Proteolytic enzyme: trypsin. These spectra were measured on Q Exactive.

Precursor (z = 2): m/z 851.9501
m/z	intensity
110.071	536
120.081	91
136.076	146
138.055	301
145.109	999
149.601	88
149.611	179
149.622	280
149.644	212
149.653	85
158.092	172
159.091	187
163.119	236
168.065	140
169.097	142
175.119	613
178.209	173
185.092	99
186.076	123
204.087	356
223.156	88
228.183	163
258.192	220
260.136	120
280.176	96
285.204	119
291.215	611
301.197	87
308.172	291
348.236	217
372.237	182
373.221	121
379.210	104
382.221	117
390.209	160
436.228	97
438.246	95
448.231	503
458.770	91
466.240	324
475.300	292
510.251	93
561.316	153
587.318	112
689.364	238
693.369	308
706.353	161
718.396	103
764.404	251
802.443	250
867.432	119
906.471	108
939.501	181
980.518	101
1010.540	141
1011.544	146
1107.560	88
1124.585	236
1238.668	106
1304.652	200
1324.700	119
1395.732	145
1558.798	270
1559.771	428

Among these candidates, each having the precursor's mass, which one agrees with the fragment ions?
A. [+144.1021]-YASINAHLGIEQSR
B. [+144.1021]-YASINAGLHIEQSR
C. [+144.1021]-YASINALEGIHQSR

Candidate A.

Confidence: 0.99
Marked peaks: {"175.119": "y1+", "390.209": "y3+", "689.364": "y6+", "802.443": "y7+", "939.501": "y8+", "1010.540": "y9+", "1124.585": "y10+", "1324.700": "y12+", "1395.732": "y13+", "308.172": "b1+", "379.210": "b2+", "466.240": "b3+", "693.369": "b5+", "764.404": "b6+", "158.092": "y1-NH3+", "1107.560": "y10-NH3+", "448.231": "b3-H2O+", "561.316": "b4-H2O+", "280.176": "a1+", "438.246": "a3+", "436.228": "int. INAH", "110.071": "imm. H", "136.076": "imm. Y", "145.109": "whole tag", "1011.544": "y9+ M+1"}